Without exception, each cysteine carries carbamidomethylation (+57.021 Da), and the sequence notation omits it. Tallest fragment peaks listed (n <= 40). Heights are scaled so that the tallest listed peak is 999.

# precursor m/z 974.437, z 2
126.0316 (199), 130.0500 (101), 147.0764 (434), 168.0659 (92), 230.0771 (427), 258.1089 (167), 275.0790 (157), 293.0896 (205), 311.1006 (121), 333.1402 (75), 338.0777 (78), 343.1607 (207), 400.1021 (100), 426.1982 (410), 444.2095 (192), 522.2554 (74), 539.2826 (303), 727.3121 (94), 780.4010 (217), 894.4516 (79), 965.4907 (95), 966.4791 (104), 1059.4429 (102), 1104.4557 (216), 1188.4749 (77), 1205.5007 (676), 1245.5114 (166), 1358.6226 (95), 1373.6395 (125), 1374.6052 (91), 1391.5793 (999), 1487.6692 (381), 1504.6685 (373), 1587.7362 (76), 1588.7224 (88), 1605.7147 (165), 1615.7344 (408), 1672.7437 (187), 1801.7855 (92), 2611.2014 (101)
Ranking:
  DNLTLWTERDENQGEQ - 99%
Chemical formula: C80H122N24O33
Monoisotopic mass: 1946.8606 Da
Share of listed intensity explained: 74%
Source protein: 14-3-3 domain-containing protein (A0A913XG26)
Position in protein: 235-250
Species: Exaiptasia diaphana
Stretches of unproven order: D1-N2, E8-E11
Fragment ions: {"y1-NH3+": 130.05, "y1+": 147.08, "b2+": 230.08, "y2-H2O+": 258.11, "y3+": 333.14, "b3+": 343.16, "b4-H2O+": 426.20, "b4+": 444.21, "b5-H2O+": 539.28, "y9+": 1104.46, "y10-NH3+": 1188.47, "y10+": 1205.50, "b11+": 1373.64, "y11+": 1391.58, "b12+": 1487.67, "y12+": 1504.67, "a13+": 1587.74, "a13+ iso1": 1588.72, "y13+": 1605.71, "b13+": 1615.73, "b14+": 1672.74, "b15+": 1801.79}

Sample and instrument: The sample analysed here came from Exaiptasia diaphana. Recorded for this sample: material: whole anemones; extract: TiO2 phosphopeptide enrichment after high pH fractionation. The digest was prepared with trypsin. Where isotope peaks gave a fragment's charge, it was converted to its singly charged m/z.